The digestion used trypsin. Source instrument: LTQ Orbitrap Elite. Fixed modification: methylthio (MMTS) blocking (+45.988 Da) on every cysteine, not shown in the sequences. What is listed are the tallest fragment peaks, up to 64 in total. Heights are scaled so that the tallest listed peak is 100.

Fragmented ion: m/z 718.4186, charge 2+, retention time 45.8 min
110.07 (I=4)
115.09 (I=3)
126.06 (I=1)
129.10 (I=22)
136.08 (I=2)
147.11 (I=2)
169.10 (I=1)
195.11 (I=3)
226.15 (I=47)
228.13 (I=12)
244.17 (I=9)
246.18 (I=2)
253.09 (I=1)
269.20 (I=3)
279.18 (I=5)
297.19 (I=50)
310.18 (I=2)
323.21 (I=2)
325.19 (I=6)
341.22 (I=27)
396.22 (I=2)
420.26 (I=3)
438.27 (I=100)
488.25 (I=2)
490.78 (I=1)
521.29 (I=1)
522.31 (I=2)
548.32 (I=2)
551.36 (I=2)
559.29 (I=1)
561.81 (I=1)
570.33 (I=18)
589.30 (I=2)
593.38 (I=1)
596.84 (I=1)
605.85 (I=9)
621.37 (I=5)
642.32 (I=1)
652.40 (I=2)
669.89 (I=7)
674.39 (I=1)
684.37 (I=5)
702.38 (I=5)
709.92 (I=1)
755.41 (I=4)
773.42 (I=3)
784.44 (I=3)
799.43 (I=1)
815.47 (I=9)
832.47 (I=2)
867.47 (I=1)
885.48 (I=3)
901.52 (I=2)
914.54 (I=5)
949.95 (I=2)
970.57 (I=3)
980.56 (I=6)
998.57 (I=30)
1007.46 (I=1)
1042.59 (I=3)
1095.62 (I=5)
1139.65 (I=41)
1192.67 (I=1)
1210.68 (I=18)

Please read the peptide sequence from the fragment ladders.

The 2+ precursor ion, m/z 718.4186, has neutral mass 1434.823 Da.

y fragments, read from the C-terminus, starting with one water and one proton (19.018):
y1 147.11: +128.09 = K
y2 244.17: +97.06 = P
y3 341.22: +97.05 = P
y4 438.27: +97.05 = P
y5 551.36: +113.09 = L/I
y6 652.40: +101.04 = T
y7 815.47: +163.07 = Y
y8 914.54: +99.07 = V
y9 1042.59: +128.05 = Q
y10 1139.65: +97.06 = P
y11 1210.68: +71.03 = A
Final y -> MH+: 225.15 = a gap that may be K + P (this step gives no order)

b series, N-terminal residue first, counted from a proton (1.007):
b 297.19: +296.18 = residues not identified by this step
b 522.31: +225.12 = a gap that may be P + Q (this step gives no order)
b 621.37: +99.06 = V
b 784.44: +163.07 = Y
b 885.48: +101.04 = T
b 998.57: +113.09 = L/I
b 1095.62: +97.05 = P
b 1192.67: +97.05 = P
Step from the last b ion to MH+ less water: 225.15 = a gap that may be K + P (this step gives no order)

So far the sequence reads (225.15 Da)APQVYTLPPPK, with masses in place of the unread parts. L = Leu or Ile.

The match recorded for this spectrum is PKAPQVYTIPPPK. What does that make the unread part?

The gap of 225.15 is PK, calculated 225.148.
Total: 1434.823 Da calculated, 1434.823 Da from the precursor.

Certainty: 0.99
Assignments:
  129.10 y1-H2O
  136.08 immonium Y
  147.11 y1
  195.11 internal PP
  228.13 internal QV
  244.17 y2
  269.20 a3
  279.18 b3-H2O
  297.19 b3
  323.21 y3-H2O
  325.19 internal PQV
  341.22 y3
  396.22 internal APQV
  420.26 y4-H2O
  438.27 y4
  488.25 internal PQVY
  490.78 b9-H2O++
  522.31 b5
  548.32 b10++
  551.36 y5
  561.81 y10-NH3++
  570.33 y10++
  589.30 internal PQVYT
  593.38 a6
  596.84 b11++
  605.85 y11++
  621.37 b6
  652.40 y6
  669.89 y12++
  702.38 internal PQVYTI
  784.44 b7
  815.47 y7
  867.47 b8-H2O
  885.48 b8
  914.54 y8
  970.57 a9
  980.56 b9-H2O
  998.57 b9
  1042.59 y9
  1095.62 b10
  1139.65 y10
  1192.67 b11
  1210.68 y11